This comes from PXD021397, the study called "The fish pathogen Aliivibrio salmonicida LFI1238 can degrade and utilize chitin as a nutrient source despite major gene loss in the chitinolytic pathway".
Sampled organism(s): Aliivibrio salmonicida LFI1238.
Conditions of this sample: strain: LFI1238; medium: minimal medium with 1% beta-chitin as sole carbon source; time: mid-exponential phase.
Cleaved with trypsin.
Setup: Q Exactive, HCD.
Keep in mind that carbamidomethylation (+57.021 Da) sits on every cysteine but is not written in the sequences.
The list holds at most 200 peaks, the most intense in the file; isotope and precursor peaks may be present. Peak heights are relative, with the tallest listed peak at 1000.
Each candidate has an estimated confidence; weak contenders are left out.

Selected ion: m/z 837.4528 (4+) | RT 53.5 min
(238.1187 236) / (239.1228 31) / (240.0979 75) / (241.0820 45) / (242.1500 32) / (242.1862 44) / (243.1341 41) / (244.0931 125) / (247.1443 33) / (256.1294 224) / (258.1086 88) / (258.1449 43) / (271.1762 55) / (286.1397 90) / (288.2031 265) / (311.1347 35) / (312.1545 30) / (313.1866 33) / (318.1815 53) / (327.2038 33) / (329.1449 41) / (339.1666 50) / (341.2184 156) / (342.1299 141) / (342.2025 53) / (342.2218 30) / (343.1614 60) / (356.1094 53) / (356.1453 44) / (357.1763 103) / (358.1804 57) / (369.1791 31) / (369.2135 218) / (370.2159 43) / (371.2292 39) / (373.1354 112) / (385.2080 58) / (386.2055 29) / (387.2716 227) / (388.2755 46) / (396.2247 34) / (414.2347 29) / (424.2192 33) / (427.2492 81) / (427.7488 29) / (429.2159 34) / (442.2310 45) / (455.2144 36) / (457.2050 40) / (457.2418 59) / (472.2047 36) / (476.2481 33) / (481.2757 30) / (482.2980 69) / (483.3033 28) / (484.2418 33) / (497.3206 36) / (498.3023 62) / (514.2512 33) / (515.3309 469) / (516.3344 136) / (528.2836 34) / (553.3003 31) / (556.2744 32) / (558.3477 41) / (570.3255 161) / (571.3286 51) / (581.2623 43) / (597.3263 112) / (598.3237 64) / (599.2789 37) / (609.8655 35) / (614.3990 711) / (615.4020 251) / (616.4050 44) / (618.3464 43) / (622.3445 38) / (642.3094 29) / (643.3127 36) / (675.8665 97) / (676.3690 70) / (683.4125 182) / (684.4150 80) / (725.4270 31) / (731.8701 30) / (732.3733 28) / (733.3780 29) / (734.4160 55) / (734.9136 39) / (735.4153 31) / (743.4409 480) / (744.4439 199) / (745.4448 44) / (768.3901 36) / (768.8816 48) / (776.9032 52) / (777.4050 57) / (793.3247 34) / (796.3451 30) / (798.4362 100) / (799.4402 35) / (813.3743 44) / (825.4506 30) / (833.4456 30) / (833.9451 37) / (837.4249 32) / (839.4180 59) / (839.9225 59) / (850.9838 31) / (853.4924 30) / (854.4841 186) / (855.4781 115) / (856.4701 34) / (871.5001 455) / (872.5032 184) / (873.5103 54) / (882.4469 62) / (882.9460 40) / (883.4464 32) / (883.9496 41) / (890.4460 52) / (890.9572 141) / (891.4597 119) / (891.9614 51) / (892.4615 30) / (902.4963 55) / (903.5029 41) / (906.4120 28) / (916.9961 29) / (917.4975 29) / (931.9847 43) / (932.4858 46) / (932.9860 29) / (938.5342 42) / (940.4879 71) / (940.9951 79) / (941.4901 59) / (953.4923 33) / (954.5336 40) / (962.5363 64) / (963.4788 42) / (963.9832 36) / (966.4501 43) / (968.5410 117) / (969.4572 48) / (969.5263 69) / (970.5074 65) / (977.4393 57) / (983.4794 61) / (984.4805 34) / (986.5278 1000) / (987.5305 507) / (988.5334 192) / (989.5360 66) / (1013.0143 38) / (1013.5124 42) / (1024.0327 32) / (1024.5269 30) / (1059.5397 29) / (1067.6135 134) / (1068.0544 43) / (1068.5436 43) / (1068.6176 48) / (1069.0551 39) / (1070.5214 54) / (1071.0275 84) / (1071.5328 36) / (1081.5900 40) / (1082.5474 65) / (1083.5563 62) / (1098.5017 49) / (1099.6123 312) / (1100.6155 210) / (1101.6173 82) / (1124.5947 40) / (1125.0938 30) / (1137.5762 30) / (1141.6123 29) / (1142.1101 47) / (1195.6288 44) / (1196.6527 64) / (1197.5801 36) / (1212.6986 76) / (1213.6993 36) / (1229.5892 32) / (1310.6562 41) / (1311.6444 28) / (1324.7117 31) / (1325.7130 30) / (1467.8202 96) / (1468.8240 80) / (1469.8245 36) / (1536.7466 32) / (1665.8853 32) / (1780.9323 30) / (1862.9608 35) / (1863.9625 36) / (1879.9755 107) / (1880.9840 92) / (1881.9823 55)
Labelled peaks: [(288.20, "y2 +LR"), (387.27, "y3 +V"), (515.33, "y4 +Q"), (614.40, "y5 +V"), (743.44, "y6 +E"), (871.50, "y7 +Q"), (986.53, "y8 +D"), (1099.61, "y9 +I"), (1212.70, "y10 +L"), (1467.82, "y13 +PSA"), (734.42, "y13^2"), (242.19, "b2 +IK"), (371.23, "b3 +E"), (570.33, "b5 +QA"), (683.41, "b6 +I"), (798.44, "b7 +N[+0.9840]"), (968.54, "b9 +GL"), (1067.61, "b10 +V"), (1196.65, "b11 +E"), (1324.71, "b12 +Q"), (776.90, "b14^2 +NN"), (1665.89, "b15 +I"), (833.45, "b15^2"), (890.96, "b16^2 +D"), (1879.98, "b17 +V"), (940.49, "b17^2"), (1068.05, "b20^2 +PSA"), (1124.59, "b21^2 +L"), (271.18, "y2-NH3"), (497.32, "y4-H2O"), (498.30, "y4-NH3"), (725.43, "y6-H2O"), (853.49, "y7-H2O"), (427.25, "y7-H2O^2"), (481.28, "b4-H2O"), (553.30, "b5-NH3"), (768.39, "b14-NH3^2"), (882.45, "b16-NH3^2"), (1862.96, "b17-NH3"), (931.98, "b17-NH3^2"), (1059.54, "b20-NH3^2"), (238.12, "int PSA-H2O"), (240.10, "int EQ-H2O"), (244.09, "int DQ"), (256.13, "int PSA"), (258.11, "int EQ"), (258.14, "int KE"), (286.14, "int IN[+0.9840]G"), (311.13, "int EQA-H2O"), (312.15, "int DVP"), (313.19, "int QAI"), (327.20, "int VQV"), (329.14, "int EQA"), (339.17, "int VEQ-H2O"), (341.22, "int QVL"), (342.20, "int LVE"), (343.16, "int NID"), (357.18, "int VEQ"), (369.21, "int PSAL"), (373.14, "int DQE"), (385.21, "int N[+0.9840]GLV"), (386.21, "int KEQ"), (442.23, "int EQAI"), (457.21, "int NNID"), (457.24, "int KEQA"), (472.20, "int DQEV"), (482.30, "int PSALI"), (597.33, "int PSALID"), (239.12, "int PSA-H2O iso1"), (342.22, "int QVL iso1"), (370.22, "int PSAL iso1"), (388.28, "y3 iso1"), (427.75, "y7-H2O^2 iso1"), (483.30, "int PSALI iso1"), (516.33, "y4 iso1"), (571.33, "b5 iso1"), (615.40, "y5 iso1"), (616.41, "y5 iso2"), (684.42, "b6 iso1"), (734.91, "y13^2 iso1"), (735.42, "y13^2 iso2"), (744.44, "y6 iso1"), (745.44, "y6 iso2"), (777.41, "b14^2 iso1"), (799.44, "b7 iso1"), (833.95, "b15^2 iso1"), (872.50, "y7 iso1"), (873.51, "y7 iso2"), (882.95, "b16-NH3^2 iso1"), (883.45, "b16-NH3^2 iso2"), (883.95, "b16-NH3^2 iso3"), (891.46, "b16^2 iso1"), (891.96, "b16^2 iso2"), (892.46, "b16^2 iso3"), (932.49, "b17-NH3^2 iso1"), (932.99, "b17-NH3^2 iso2"), (941.00, "b17^2 iso1"), (941.49, "b17^2 iso2"), (987.53, "y8 iso1"), (988.53, "y8 iso2"), (989.54, "y8 iso3"), (1068.62, "b10 iso1"), (1100.62, "y9 iso1"), (1101.62, "y9 iso2"), (1125.09, "b21^2 iso1"), (1213.70, "y10 iso1"), (1325.71, "b12 iso1"), (1468.82, "y13 iso1"), (1469.82, "y13 iso2"), (1863.96, "b17-NH3 iso1"), (1880.98, "b17 iso1"), (1881.98, "b17 iso2")]
Best match: IKEQAIN[+0.9840]GLVEQNNIDVPSALIDQEVQVLR
Reliability: confident
Modifications: deamidation on N7
Theoretical neutral mass: 3345.7780 Da
Matched intensity: 75%
Bonds covered: 22 of 29
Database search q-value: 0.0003
Species: Aliivibrio salmonicida
Precursor neutral mass: 3345.782 Da
Residues whose order the peaks leave open: I1-K2, Q4-A5, G8-L9, P18-A20, L29-R30